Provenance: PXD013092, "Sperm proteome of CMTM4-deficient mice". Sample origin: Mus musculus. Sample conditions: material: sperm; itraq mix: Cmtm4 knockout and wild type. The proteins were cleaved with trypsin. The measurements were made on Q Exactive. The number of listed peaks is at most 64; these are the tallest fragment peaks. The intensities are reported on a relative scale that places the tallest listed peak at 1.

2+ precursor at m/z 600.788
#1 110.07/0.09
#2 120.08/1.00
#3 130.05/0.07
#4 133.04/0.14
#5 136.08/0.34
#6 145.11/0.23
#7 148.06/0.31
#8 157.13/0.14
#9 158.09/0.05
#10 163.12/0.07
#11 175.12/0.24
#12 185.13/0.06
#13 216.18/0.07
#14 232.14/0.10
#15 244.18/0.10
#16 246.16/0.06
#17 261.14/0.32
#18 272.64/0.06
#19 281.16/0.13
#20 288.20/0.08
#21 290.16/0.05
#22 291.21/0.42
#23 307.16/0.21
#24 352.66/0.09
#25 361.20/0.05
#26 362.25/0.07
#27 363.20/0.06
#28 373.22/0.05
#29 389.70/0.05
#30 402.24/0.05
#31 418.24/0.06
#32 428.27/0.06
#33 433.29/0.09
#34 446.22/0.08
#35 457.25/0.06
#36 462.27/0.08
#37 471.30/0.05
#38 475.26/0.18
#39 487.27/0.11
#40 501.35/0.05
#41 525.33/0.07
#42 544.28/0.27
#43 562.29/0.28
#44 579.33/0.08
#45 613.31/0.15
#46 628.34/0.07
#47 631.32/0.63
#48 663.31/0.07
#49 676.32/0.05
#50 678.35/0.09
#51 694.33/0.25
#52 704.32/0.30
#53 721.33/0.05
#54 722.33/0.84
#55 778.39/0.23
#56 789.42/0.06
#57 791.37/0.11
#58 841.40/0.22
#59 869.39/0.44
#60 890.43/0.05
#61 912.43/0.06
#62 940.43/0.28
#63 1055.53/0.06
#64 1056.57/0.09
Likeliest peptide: [iTRAQ4plex]-VSSGSC[Carbamidomethyl]FALE (confidence 99%)
PTMs: an iTRAQ 4-plex tag on the N-terminus and carbamidomethylation on C6 | Chemical formula: C48[13C]3H81N12[15N]O18S | Monoisotopic mass: 1199.5614 Da | Share of listed intensity explained: 55% | Protein: Mitochondrial carrier homolog 1 (Mtch1, Q791T5) | Protein positions: 380-389 | Species: Mus musculus | Residues the ladder does not order: none
Assignments:
148.06	y1
261.14	y2
244.18	b1
418.24	b3
475.26	b4
562.29	b5
722.33	b6
869.39	b7
940.43	b8
130.05	y1-H2O
457.25	b4-H2O
544.28	b5-H2O
704.32	b6-H2O
216.18	a1
694.33	a6
841.40	a7
912.43	a8
157.13	AL-CO internal
185.13	AL internal
120.08	immonium F
133.04	immonium C(cam)
145.11	whole tag